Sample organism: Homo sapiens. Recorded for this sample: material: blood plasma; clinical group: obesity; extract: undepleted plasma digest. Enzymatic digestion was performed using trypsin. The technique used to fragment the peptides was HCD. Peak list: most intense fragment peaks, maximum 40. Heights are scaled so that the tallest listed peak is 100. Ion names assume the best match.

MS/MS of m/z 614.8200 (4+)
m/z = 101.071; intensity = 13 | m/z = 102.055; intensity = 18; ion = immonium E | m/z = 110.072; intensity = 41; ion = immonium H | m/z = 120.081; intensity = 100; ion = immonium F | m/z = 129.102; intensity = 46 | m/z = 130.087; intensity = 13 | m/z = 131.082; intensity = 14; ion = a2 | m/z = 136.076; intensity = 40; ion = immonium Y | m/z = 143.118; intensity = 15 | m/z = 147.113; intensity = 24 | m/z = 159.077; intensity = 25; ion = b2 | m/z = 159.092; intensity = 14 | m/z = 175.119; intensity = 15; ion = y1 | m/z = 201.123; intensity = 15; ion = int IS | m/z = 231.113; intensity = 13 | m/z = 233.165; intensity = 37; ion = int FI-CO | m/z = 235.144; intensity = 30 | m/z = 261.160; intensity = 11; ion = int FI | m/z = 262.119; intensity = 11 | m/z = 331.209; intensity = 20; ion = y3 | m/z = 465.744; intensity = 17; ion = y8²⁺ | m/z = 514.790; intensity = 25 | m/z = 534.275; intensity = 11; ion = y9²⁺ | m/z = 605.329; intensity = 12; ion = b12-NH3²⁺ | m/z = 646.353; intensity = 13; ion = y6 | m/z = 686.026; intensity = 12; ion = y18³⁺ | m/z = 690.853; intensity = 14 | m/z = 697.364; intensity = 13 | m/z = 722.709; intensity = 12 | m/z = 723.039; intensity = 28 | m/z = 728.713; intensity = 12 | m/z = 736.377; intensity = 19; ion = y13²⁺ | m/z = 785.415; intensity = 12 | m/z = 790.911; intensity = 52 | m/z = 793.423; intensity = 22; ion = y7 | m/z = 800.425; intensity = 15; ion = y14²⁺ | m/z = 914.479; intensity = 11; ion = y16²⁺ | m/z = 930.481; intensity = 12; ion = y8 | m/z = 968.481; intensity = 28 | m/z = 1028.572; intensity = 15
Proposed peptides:
- TGLQ(+0.98)EVEVKAAVYHHFISDGVR (prob. 85%)
- TGLQEVEVKAAVYHHFISDGVR selected as M+1 (prob. 15%)
PTMs: deamidation on Q4; Theoretical neutral mass: 2455.2496 Da; Bond coverage: 11 of 21; Protein match: Complement C3 (C3, P01024); Protein positions: 905-926; Taxon: Homo sapiens; Measured neutral mass: 2455.251 Da